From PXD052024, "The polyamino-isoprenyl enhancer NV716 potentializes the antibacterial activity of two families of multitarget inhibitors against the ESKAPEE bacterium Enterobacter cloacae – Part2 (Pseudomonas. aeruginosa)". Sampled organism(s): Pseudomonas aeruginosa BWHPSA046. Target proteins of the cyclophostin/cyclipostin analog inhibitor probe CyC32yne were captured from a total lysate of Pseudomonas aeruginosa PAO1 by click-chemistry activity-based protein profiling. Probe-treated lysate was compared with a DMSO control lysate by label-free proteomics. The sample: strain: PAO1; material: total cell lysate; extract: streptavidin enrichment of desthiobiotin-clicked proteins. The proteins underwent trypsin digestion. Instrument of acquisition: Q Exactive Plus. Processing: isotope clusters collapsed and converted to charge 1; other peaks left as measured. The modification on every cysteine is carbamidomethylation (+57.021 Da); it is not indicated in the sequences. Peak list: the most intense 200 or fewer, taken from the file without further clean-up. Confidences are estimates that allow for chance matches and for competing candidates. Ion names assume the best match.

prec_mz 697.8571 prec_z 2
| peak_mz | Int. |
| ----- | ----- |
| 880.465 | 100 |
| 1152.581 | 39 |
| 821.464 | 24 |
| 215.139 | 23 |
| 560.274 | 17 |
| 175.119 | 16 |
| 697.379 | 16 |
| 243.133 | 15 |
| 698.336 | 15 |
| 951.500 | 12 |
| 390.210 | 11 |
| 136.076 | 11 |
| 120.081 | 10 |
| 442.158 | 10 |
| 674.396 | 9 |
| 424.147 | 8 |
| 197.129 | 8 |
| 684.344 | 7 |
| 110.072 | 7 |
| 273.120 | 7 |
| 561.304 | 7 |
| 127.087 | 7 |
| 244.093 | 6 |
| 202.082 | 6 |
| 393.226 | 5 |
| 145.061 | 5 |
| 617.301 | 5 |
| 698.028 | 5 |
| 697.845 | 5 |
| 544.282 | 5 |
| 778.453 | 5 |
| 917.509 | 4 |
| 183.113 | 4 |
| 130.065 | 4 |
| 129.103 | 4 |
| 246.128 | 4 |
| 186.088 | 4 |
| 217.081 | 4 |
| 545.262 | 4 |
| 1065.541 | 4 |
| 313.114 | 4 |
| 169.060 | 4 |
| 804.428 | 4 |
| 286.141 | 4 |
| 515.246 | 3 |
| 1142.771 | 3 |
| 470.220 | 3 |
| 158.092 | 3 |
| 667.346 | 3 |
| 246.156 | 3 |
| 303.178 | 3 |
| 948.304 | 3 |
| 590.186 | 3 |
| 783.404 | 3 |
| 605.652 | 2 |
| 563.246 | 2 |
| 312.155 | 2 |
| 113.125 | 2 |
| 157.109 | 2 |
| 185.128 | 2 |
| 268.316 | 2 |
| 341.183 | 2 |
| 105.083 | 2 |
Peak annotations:
175.119	y1
393.226	y3
684.344	y5
783.404	y6
880.465	y7
951.500	y8
1065.541	y9
1152.581	y10
243.133	b2
515.246	b5
157.109	y1-H2O
158.092	y1-NH3
312.155	b3-H2O
215.139	a2
186.088	NA internal
197.129	PV internal
202.082	SN internal
217.081	ES internal
273.120	SNA internal
120.081	immonium F
136.076	immonium Y
Putative peptide: LESNAPVQYAFR (confidence 99%)
PTMs: none; Theoretical neutral mass: 1393.6990 Da; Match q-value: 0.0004; Observed mass: 1393.700 Da